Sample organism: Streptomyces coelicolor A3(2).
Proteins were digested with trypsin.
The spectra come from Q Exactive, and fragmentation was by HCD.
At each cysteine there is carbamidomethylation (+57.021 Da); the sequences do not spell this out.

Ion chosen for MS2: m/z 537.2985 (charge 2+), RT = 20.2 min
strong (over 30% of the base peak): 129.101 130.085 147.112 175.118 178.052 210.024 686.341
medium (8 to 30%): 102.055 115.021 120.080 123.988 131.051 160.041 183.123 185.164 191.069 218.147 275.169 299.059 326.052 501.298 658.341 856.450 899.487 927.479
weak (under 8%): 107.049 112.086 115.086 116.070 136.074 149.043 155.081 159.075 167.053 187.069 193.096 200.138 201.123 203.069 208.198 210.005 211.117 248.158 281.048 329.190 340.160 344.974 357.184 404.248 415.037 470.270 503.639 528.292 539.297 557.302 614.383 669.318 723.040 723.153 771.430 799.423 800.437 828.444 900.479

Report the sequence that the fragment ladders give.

The precursor sits at m/z 537.2985 with charge 2+, so the neutral mass is 1072.582 Da.

Start at 19.018 (water plus a proton) and follow the y series from the C-terminus:
y1 147.112: +128.094 = K
y2 218.147: +71.035 = A
y3 275.169: +57.022 = G
From: last y ion; to: whole peptide (MH+); difference: 798.42 = an unresolved gap

b ions: N-terminus first, starting mass one proton (1.007):
b ion 357.184: +356.177 = an unresolved gap
b ion 470.270: +113.086 = L/I
b ion 557.302: +87.032 = S
b ion 686.341: +129.039 = E
b ion 799.423: +113.082 = L/I
b ion 856.450: +57.027 = G
b ion 927.479: +71.029 = A
Between the last b ion and the whole peptide (MH+ - H2O): 128.10 = K

That gives (356.177 Da)LSELGAK; these steps do not settle the rest. I and L are not distinguished.

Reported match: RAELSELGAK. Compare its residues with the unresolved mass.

356.177 Da is RAE, whose residues add up to 356.181.
Calculated mass 1072.588 Da; observed 1072.582 Da.

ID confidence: 99%
Marked peaks:
| m/z | ion |
|---|---|
| 102.055 | imm(E) |
| 112.086 | imm(R-NH3) |
| 129.101 | y1-H2O |
| 130.085 | y1-NH3 |
| 147.112 | y1 |
| 200.138 | y2-H2O |
| 201.123 | y2-NH3 |
| 211.117 | b2-NH3 |
| 218.147 | y2 |
| 275.169 | y3 |
| 329.190 | a3 |
| 340.160 | b3-NH3 |
| 357.184 | b3 |
| 470.270 | b4 |
| 528.292 | prec-H2O^2+ |
| 539.297 | b5-H2O |
| 557.302 | b5 |
| 669.318 | b6-NH3 |
| 686.341 | b6 |
| 771.430 | a7 |
| 799.423 | b7 |
| 828.444 | y8-H2O |
| 856.450 | b8 |
| 899.487 | y9-H2O |
| 927.479 | b9 |